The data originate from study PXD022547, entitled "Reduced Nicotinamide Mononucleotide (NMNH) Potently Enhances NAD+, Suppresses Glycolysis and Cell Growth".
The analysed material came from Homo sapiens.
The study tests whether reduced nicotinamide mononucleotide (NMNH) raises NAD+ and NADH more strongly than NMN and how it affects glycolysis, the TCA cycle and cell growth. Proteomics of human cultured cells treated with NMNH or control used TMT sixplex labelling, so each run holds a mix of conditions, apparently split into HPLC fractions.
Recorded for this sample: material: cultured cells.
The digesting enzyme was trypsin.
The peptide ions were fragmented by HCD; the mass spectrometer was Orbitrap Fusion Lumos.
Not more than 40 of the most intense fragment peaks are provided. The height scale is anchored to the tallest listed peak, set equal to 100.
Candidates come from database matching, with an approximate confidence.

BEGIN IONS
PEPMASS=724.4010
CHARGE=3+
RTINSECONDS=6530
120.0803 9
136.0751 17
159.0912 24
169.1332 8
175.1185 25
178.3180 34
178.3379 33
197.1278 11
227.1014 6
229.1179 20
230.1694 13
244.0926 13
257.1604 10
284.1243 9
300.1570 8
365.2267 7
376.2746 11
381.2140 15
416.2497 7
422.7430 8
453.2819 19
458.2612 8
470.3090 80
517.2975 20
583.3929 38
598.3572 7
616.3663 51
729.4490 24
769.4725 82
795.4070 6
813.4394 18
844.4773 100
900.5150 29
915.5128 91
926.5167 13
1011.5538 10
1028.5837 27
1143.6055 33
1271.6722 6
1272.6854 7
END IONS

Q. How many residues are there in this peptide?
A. Residue count: 16.

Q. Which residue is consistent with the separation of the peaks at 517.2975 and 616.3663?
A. The match is valine (V): gap 99.0688, residue mass 99.0684.

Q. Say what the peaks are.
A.
  159.0912 Imm-W
  169.1332 internal PV-CO
  175.1185 y1
  197.1278 internal PV
  229.1179 internal LD
  230.1694 cleaved tag
  244.0926 internal DQ
  257.1604 y2-NH3
  300.1570 internal LDA
  416.2497 b1
  453.2819 y4-NH3
  470.3090 y4
  517.2975 b2
  583.3929 y5
  598.3572 b3-H2O
  616.3663 b3
  729.4490 b4
  769.4725 y6
  844.4773 b5
  900.5150 y7
  915.5128 b6
  1011.5538 y8-NH3
  1271.6722 b9
  1272.6854 b9 isotope

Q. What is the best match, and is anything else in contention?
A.
  [TMT6plex]-WTVLDAIDQMWLPVVR (0.99)

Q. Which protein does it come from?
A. Probable phosphoglycerate mutase 4 (PGAM4, Q8N0Y7), residues 68 to 83 (not unique: other genes encoding it, 1).